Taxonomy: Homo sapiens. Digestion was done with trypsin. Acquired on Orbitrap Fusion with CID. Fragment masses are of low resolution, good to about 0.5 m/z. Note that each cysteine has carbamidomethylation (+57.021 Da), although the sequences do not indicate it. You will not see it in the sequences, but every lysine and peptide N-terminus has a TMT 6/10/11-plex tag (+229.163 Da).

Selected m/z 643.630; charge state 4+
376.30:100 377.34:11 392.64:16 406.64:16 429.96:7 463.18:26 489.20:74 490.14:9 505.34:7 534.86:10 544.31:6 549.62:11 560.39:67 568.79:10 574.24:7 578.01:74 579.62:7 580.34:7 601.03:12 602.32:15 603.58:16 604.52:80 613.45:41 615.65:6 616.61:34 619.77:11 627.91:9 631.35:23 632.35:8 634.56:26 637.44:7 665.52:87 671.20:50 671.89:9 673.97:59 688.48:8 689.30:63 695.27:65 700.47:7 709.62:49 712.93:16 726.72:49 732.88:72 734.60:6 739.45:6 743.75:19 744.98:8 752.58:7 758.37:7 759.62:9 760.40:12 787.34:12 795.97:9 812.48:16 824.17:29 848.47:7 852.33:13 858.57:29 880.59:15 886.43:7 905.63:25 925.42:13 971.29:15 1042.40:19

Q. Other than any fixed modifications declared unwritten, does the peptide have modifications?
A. Negative.

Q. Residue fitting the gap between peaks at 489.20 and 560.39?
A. A residue mass of 71.04, that of alanine (A), matches the observed gap of 71.19.

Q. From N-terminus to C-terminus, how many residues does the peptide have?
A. Peptide length = 19 residues.

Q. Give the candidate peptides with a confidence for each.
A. VLCPIIQTADYPINLAAIK (confident)

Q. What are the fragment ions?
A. [(376.30, "y1"), (377.34, "y1 isotope"), (429.96, "y6^2"), (489.20, "y2"), (490.14, "y2 isotope"), (534.86, "y8^2"), (560.39, "y3"), (602.32, "b3"), (604.52, "b9-18^2"), (613.45, "b9^2 or y4-18"), (616.61, "y9^2"), (631.35, "y4"), (632.35, "y4 isotope"), (671.20, "b10^2"), (673.97, "y10^2"), (700.47, "y11-18^2"), (709.62, "y11^2"), (752.58, "b11^2"), (760.40, "y12^2"), (812.48, "b5"), (824.17, "y13^2"), (848.47, "b13-18^2"), (858.57, "y6"), (880.59, "y14^2"), (905.63, "b14-18^2"), (971.29, "b15^2"), (1042.40, "b17^2")]

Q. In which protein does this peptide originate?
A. CLIP-associating protein 1 (CLASP1, Q7Z460), residues 1426 to 1444 (not unique: other genes encoding it, 1).

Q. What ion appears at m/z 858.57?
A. The identity of the m/z 858.57 peak is y6: the last 6 residues (NLAAIK), charge 1+.